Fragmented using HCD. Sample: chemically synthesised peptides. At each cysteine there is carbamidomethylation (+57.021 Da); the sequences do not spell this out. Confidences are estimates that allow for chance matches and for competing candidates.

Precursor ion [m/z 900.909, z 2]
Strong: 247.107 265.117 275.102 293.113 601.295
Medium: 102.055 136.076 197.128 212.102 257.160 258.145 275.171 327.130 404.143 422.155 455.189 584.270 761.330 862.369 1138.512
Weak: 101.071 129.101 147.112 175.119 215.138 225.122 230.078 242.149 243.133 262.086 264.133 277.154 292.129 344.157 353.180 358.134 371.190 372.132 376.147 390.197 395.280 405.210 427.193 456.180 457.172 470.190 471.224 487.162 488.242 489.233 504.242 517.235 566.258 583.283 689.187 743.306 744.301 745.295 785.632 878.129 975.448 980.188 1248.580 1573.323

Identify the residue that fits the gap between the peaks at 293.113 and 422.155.
The distance between the peaks is 129.042, which fits the residue mass of glutamate (E), 129.043.

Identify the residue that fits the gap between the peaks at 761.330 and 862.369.
The gap comes to 101.039. The residue that fits is threonine (T), residue mass 101.048.

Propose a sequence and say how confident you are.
{"EYEIQYLTCPNDQK": "confident, 99%"}

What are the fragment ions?
101.07 Q immonium; 102.06 a1+; 129.10 y1-H2O+; 136.08 Y immonium; 147.11 y1+; 197.13 int(LT-H2O); 212.10 int(PN); 215.14 int(LT); 225.12 int(EI-H2O); 230.08 int(ND); 242.15 int(IQ); 243.13 int(EI); 257.16 y2-H2O+; 258.15 y2-NH3+; 262.09 int(TC); 264.13 int(QY-CO); 265.12 a2+; 275.10 b2-H2O+; 275.17 y2+; 277.15 int(YL); 292.13 int(QY); 293.11 b2+; 327.13 int(PND); 353.18 int(EIQ-H2O); 358.13 int(NDQ); 371.19 int(EIQ); 372.13 int(CPN); 390.20 y3+; 404.14 b3-H2O+; 405.21 int(IQY); 422.16 b3+; 455.19 int(PNDQ); 487.16 int(CPND); 504.24 y4+; 517.24 b4-H2O+; 583.28 y5-H2O+; 584.27 y5-NH3+; 601.30 y5+; 743.31 y6-H2O+; 744.30 y6-NH3+; 761.33 y6+; 862.37 y7+; 975.45 y8+; 1138.51 y9+; 1248.58 y10-H2O+